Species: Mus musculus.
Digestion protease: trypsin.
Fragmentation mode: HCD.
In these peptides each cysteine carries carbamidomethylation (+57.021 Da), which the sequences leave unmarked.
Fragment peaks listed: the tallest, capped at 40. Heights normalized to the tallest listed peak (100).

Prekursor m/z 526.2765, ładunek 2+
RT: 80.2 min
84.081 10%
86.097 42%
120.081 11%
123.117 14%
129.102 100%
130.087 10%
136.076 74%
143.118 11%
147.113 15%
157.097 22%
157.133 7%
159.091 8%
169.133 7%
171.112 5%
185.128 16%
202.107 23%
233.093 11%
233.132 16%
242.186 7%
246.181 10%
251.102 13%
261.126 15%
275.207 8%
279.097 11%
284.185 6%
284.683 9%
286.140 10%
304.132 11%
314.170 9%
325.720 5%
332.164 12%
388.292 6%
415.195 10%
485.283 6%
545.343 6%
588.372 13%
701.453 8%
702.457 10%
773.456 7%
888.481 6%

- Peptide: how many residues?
  8 residues.

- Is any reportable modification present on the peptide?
  Negative.

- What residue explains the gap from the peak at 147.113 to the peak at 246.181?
  Difference 99.068, in line with valine (V) (residue mass 99.068).

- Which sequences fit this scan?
  YDLDWLVK - 0.99

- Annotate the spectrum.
  147.113: y1
246.181: y2
545.343: y4
773.456: y6
888.481: y7
279.097: b2
129.102: y1-H2O
130.087: y1-NH3
251.102: a2
415.195: int LDW
84.081: immonium K-NH3
86.097: immonium L/I
136.076: immonium Y
159.091: immonium W

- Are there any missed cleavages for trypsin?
  Zero.

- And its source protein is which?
  Trimethyllysine dioxygenase, mitochondrial (Tmlhe, Q91ZE0), residues 128 to 135.